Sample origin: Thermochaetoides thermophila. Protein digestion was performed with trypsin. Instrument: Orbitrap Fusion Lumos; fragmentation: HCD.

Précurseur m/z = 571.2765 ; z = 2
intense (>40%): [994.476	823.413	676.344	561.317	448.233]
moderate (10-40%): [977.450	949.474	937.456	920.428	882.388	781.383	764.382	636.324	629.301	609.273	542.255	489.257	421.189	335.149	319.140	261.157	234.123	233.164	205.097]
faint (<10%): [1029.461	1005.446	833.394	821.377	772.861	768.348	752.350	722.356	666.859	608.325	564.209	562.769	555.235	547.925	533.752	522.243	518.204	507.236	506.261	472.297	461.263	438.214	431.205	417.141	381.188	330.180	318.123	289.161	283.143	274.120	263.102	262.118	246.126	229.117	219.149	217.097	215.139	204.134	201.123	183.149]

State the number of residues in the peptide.
Number of residues: 9.

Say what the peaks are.
y2 +C[Carbamidomethyl]R: 335.149
y3 +L: 448.233
y4 +I: 561.317
y5 +D: 676.344
y6 +F: 823.413
y7 +N: 937.456
y8 +G: 994.476
b2 +FG: 205.097
b3 +N: 319.140
y2-NH3: 318.123
y3-NH3: 431.205
y7-NH3: 920.428
y8-NH3: 977.450
b5-NH3: 564.209
internal DI-CO: 201.123
internal DI: 229.117
internal NF-CO: 234.123
internal LC[Carbamidomethyl]-CO: 246.126
internal NF: 262.118
internal FD: 263.102
internal LC[Carbamidomethyl]: 274.120

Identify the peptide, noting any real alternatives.
FGNFDILC[Carbamidomethyl]R
Match probability: 99%

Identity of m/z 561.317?
The signal at m/z 561.317 is annotated y4: the last 4 residues (ILCR), charge 1+.

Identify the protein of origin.
Export control protein CHS7-like protein (CTHT_0002810, G0RZF8, Chaetomium thermophilum), residues 6 to 14.

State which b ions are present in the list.
b2 and b3.